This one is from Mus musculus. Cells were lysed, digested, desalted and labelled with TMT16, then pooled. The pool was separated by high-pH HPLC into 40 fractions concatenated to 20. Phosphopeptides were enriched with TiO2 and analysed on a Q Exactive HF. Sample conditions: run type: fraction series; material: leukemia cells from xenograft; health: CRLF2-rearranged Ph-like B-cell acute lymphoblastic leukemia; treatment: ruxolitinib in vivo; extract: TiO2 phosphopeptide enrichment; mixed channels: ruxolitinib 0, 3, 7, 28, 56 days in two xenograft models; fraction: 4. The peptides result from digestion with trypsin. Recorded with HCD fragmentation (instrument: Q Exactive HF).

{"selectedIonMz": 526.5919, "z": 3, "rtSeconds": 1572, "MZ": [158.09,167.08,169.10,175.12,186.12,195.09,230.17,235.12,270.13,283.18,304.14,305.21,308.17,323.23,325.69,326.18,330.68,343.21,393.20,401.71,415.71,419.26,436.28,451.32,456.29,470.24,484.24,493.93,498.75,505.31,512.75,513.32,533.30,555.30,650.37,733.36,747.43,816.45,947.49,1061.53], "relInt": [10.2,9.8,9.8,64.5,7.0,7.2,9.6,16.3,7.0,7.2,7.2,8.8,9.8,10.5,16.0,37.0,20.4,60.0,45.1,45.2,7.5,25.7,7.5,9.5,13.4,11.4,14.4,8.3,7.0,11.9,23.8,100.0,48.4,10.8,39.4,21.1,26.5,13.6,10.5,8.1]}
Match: (tmtpro)-NNMS(ph)PHGIPAR, firm, 99%
Mods: a TMTpro tag on the N-terminus and phosphorylation on S4 | Calculated mass: 1576.7506 Da | Mass error: +2.1 ppm | Intensity explained: 73% | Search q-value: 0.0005 | From protein: Metastasis-associated protein MTA1 (Mta1, Q8K4B0) | Residues: 446-456 | Precursor neutral mass: 1576.754 Da | Residues the ladder does not order: M3-S4, P9-A10
What each peak is:
513.32	y5
175.12	y1
343.21	y3
533.30	b2
650.37	y6
326.18	y3-NH3
747.43	y7
419.26	b1
512.75	b7-H3PO4 2+
733.36	b4-H3PO4
235.12	internal PH
325.69	y6 2+
484.24	b6-H3PO4 2+
816.45	y8-H3PO4
456.29	y4
505.31	a2
947.49	y9-H3PO4
158.09	y1-NH3
169.10	internal PA
308.17	internal HGI
305.21	whole tag
493.93	precursor-H3PO4 3+
1061.53	y10-H3PO4
195.09	internal HG